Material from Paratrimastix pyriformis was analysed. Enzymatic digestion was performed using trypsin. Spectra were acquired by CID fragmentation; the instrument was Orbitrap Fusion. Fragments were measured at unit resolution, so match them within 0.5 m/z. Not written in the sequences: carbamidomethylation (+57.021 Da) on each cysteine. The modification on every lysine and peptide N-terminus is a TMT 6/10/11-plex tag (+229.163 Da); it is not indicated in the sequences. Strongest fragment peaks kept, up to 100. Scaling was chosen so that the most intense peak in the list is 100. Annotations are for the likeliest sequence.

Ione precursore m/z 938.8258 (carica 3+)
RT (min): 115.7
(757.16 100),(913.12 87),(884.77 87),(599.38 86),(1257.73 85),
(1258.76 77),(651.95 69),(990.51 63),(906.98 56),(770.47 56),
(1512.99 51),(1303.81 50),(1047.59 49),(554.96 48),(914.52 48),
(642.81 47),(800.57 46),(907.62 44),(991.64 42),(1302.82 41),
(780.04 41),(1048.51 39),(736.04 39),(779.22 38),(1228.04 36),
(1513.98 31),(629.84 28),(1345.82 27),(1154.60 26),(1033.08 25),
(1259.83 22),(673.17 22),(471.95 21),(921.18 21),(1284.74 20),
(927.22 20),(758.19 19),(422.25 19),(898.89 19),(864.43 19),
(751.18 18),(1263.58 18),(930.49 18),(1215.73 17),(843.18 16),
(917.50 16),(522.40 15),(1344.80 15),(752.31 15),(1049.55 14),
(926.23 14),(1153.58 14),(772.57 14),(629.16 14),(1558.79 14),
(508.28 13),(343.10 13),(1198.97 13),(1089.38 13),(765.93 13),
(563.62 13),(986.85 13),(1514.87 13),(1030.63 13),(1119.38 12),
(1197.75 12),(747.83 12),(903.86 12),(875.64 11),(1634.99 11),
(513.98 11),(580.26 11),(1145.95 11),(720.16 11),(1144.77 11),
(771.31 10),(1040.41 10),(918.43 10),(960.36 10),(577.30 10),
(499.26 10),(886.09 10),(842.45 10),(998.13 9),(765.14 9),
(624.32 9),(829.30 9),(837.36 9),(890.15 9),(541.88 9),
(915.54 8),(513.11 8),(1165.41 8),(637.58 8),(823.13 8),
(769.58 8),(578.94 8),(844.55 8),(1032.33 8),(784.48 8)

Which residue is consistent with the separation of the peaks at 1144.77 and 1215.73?
That is a gap of 70.96, so it matches alanine (A) (residue mass 71.04).

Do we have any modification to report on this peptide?
No modification to report.

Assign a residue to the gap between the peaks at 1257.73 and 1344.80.
A gap of 87.07 fits serine (S), residue mass 87.03.

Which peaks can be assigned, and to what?
757.16: y16^2+, 913.12: b16^2+, 884.77: b15^2+, 1257.73: y13, 1258.76: y13 isotope, 651.95: b10^2+, 990.51: y10, 770.47: b13-18^2+, 1047.59: y11, 800.57: y17^2+, 991.64: y10 isotope, 1302.82: b10, 1048.51: y11 isotope, 736.04: b12^2+, 779.22: b13^2+, 1228.04: b23^2+, 673.17: y14^2+, 471.95: b6^2+, 1284.74: b10-18, 422.25: b5^2+, 1215.73: b9, 522.40: b7^2+, 1344.80: y14, 508.28: y4, 986.85: y21^2+, 1197.75: b9-18, 1144.77: b8, 1032.33: b19^2+

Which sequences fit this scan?
FHSEIVTTASPASPLGPAATAAFADR
How sure: firm
Close rivals: -

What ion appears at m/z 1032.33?
The peak at m/z 1032.33 is the ion b19^2+, which here means the first 19 residues (FHSEIVTTASPASPLGPAA), charge 2+.

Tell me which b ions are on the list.
b5, b6, b7, b8, b9, b10, b12, b13, b15, b16, b19 and b23.